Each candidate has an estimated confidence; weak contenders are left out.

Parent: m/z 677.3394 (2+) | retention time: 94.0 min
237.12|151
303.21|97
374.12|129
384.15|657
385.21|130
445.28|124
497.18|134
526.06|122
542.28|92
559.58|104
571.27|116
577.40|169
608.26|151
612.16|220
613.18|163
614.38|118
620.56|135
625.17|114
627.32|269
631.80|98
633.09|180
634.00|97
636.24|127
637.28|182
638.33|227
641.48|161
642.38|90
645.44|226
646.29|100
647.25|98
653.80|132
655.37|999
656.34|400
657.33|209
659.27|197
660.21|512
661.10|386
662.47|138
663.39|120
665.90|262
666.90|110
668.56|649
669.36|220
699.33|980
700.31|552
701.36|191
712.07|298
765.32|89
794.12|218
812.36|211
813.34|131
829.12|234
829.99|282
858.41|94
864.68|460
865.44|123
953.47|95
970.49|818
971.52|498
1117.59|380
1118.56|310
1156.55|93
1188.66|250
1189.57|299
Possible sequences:
* IAATNAISDIFAM[Oxidation], 0.99
PTMs: oxidation on M13
Elemental formula: C59H96N14O20S
Theoretical neutral mass: 1352.6646 Da
Precursor mass error: -0.3 ppm
Share of listed intensity explained: 51%
Bond coverage: 7 of 12
Protein: Selenide, water dikinase (selD, P66794)
Position in protein: 83-95
Taxon: Escherichia coli
Peptide ends: one end was not made by the enzyme
Order not fixed by the main ion series: I1-A6
Identified fragments: 237.12 = y2, 384.15 = y3, 385.21 = y3 isotope, 497.18 = y4, 542.28 = b6, 612.16 = y5, 637.28 = b7-H2O, 638.33 = b7-NH3, 655.37 = b7, 656.34 = b7 isotope, 668.56 = precursor-H2O^2+, 699.33 = y6, 700.31 = y6 isotope, 812.36 = y7, 813.34 = y7 isotope, 953.47 = b10-NH3, 970.49 = b10, 971.52 = b10 isotope, 1117.59 = b11, 1118.56 = b11 isotope, 1188.66 = b12

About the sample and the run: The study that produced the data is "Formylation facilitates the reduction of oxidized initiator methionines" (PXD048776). Origin (species): Escherichia coli. Recorded for this sample: method: C18 nanoLC, Orbitrap Fusion Lumos, positive mode, DDA CID. Cleaved with trypsin. The technique used to fragment the peptides was CID. Fragment m/z values are accurate only to about 0.5.